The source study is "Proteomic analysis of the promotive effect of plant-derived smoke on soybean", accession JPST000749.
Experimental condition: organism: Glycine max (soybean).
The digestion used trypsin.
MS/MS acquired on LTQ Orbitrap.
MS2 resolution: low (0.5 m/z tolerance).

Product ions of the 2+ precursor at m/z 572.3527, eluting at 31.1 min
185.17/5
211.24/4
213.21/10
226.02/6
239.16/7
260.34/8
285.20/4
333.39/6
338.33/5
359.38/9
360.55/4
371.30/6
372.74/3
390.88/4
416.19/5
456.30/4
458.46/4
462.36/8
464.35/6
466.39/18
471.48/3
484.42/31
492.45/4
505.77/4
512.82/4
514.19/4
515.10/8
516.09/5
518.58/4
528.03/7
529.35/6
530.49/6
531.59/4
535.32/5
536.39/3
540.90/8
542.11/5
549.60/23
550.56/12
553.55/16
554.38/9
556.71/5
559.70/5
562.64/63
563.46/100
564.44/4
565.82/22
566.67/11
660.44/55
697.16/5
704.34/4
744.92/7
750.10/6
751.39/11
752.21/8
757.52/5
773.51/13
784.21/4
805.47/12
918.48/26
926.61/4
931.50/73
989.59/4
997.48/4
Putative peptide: IVGTIPTTITK - 0.99
Molecular formula: C52H94N12O16 | Explained intensity: 29% | Bond coverage: 4 of 10 | Measured neutral mass: 1142.691 Da | Specificity: one end was not made by the enzyme
Fragment ions: 931.50 y9 | 660.44 y6 | 484.42 b5 | 466.39 b5-H2O or y9^2+ | 773.51 y7 | 213.21 b2 | 462.36 y4 | 371.30 b4 | 185.17 a2